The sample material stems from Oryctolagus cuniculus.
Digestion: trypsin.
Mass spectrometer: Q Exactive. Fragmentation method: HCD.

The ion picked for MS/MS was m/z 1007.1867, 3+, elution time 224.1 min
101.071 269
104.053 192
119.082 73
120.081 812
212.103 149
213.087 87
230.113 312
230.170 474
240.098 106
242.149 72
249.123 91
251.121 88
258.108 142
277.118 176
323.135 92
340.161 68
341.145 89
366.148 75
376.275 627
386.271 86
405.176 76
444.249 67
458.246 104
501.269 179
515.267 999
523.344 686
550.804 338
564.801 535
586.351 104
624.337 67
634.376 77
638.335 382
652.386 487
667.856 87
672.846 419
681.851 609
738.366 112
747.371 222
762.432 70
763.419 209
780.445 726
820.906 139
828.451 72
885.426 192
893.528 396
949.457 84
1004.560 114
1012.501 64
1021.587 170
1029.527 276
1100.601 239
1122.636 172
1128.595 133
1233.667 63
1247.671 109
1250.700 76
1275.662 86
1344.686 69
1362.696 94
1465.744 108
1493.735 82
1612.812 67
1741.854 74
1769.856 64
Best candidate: (+229.16)-RAEGANSNVFSMFEQTQIQEFK(+229.16) (confidence 0.99)
Molecular formula: C127[13C]8H209N33[15N]2O41S | Theoretical neutral mass: 3018.5275 Da | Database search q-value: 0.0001 | Organism: Oryctolagus cuniculus | Order taken from the database: A2-E3, G4-N6
Interpreted peaks:
* 101.071 = Imm-Q
* 104.053 = Imm-M
* 120.081 = Imm-F
* 212.103 = internal-QT-H2O
* 230.113 = internal-QT
* 230.170 = whole tag
* 240.098 = internal-EQ-H2O
* 242.149 = internal-QI
* 249.123 = internal-FE-CO
* 258.108 = internal-EQ
* 277.118 = internal-FE
* 366.148 = internal-FSM
* 376.275 = y1
* 386.271 = b1
* 405.176 = internal-FEQ
* 458.246 = b7(2+)
* 515.267 = b8(2+)
* 523.344 = y2
* 564.801 = b9(2+)
* 586.351 = b3
* 634.376 = y3-H2O
* 638.335 = b10(2+)
* 652.386 = y3
* 672.846 = b11-H2O(2+)
* 681.851 = b11(2+)
* 738.366 = b12-H2O(2+)
* 747.371 = b12(2+)
* 762.432 = y4-H2O
* 763.419 = y4-NH3
* 780.445 = y4
* 820.906 = b13(2+)
* 828.451 = b6
* 885.426 = b14(2+)
* 893.528 = y5
* 949.457 = b15(2+)
* 1004.560 = y6-NH3
* 1012.501 = b8-NH3
* 1021.587 = y6
* 1029.527 = b8
* 1100.601 = a9
* 1122.636 = y7
* 1128.595 = b9
* 1233.667 = y8-NH3
* 1247.671 = a10
* 1250.700 = y8
* 1275.662 = b10
* 1344.686 = b11-H2O
* 1362.696 = b11
* 1465.744 = a12
* 1493.735 = b12
* 1741.854 = a14
* 1769.856 = b14